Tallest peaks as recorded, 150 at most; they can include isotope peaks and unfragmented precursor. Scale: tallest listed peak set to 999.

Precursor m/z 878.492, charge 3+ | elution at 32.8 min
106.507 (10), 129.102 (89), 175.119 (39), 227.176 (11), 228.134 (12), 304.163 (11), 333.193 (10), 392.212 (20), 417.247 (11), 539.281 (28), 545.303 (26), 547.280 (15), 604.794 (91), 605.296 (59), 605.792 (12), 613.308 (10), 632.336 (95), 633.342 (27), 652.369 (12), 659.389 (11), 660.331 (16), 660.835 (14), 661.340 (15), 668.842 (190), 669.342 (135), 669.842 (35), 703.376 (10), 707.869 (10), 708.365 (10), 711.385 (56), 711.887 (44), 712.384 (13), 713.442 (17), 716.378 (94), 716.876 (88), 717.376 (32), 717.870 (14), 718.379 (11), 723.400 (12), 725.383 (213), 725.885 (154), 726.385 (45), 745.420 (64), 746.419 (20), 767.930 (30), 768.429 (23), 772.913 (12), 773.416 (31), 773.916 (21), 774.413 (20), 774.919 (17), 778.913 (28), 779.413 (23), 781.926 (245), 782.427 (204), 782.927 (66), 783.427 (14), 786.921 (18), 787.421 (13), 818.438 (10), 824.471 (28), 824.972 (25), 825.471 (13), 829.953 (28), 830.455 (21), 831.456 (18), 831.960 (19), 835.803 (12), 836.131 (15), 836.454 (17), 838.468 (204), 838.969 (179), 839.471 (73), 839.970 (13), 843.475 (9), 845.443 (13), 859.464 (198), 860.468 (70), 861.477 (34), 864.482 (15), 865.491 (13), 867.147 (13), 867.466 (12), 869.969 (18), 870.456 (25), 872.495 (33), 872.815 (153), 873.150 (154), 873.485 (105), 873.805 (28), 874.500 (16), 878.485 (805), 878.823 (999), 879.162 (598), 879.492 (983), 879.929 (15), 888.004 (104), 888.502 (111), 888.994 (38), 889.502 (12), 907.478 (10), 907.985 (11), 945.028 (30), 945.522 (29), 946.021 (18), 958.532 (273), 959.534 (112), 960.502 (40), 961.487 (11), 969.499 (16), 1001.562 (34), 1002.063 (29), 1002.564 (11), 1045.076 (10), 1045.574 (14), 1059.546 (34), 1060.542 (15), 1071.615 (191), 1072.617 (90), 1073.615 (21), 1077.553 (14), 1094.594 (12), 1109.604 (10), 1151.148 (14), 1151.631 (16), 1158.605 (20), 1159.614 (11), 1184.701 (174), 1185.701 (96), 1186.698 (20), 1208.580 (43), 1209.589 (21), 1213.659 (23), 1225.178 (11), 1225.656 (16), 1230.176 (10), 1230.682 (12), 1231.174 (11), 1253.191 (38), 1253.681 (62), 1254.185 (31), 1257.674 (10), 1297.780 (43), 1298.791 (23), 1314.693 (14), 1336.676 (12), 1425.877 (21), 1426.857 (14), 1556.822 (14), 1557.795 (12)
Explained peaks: 175.119 (y1), 227.176 (int. IL), 228.134 (int. NL), 304.163 (y2), 333.193 (b3), 417.247 (y3), 545.303 (y4), 547.280 (b9 2+), 604.794 (b10 2+), 605.296 (b10 2+ iso1), 605.792 (b10 2+ iso2), 632.336 (y5), 633.342 (y5 iso1), 660.331 (b11-NH3 2+), 660.835 (b11-NH3 2+ iso1), 661.340 (b11-NH3 2+ iso2), 668.842 (b11 2+), 669.342 (b11 2+ iso1), 669.842 (b11 2+ iso2), 713.442 (y12 2+), 716.378 (b12-H2O 2+), 716.876 (b12-H2O 2+ iso1), 717.376 (b12-H2O 2+ iso2), 725.383 (b12 2+), 725.885 (b12 2+ iso1), 726.385 (b12 2+ iso2), 745.420 (y6), 746.419 (y6 iso1), 772.913 (b13-H2O 2+), 773.416 (b13-NH3 2+), 773.916 (b13-NH3 2+ iso1), 774.413 (b13-NH3 2+ iso2), 774.919 (b13-NH3 2+ iso3), 781.926 (b13 2+), 782.427 (b13 2+ iso1), 782.927 (b13 2+ iso2), 783.427 (b13 2+ iso3), 829.953 (b14-NH3 2+), 830.455 (b14-NH3 2+ iso1), 838.468 (b14 2+), 838.969 (b14 2+ iso1), 839.471 (b14 2+ iso2), 839.970 (b14 2+ iso3), 859.464 (y7), 860.468 (y7 iso1), 861.477 (y7 iso2), 872.495 (p-H2O 3+), 872.815 (p-NH3 3+), 873.150 (p-NH3 3+ iso1), 873.485 (p-NH3 3+ iso2), 878.485 (p 3+), 878.823 (p 3+ iso1), 879.162 (p 3+ iso2), 879.492 (p 3+ iso3), 888.004 (b15 2+), 888.502 (b15 2+ iso1), 945.028 (b16 2+), 945.522 (b16 2+ iso1), 946.021 (b16 2+ iso2), 958.532 (y8), 959.534 (y8 iso1), 1001.562 (b17 2+), 1002.063 (b17 2+ iso1), 1002.564 (b17 2+ iso2), 1045.076 (b18 2+), 1045.574 (b18 2+ iso1), 1071.615 (y9), 1072.617 (y9 iso1), 1073.615 (y9 iso2), 1151.148 (y19 2+), 1184.701 (y10), 1185.701 (y10 iso1), 1186.698 (y10 iso2), 1208.580 (b10), 1209.589 (b10 iso1), 1230.176 (b21 2+), 1230.682 (b21 2+ iso1), 1231.174 (b21 2+ iso2), 1253.191 (y21 2+), 1297.780 (y11), 1298.791 (y11 iso1), 1336.676 (b11), 1425.877 (y12)
ID: KGFNNTRFQDKILIVNLSQLER (99%)
Molecular formula: C117H193N35O34; Calculated mass: 2632.4449 Da; Explained intensity: 87%; Bond coverage: 15 of 21; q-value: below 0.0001; Source protein: Large ribosomal subunit protein uL15 (rplO, B2UQM8); Residues whose order the peaks leave open: G2-F3, N4-Q9

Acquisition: Material from Akkermansia muciniphila ATCC BAA-835 was analysed. Proteins were proteolysed with trypsin. Instrument used: Orbitrap Exploris 480. Fragmentation used: HCD.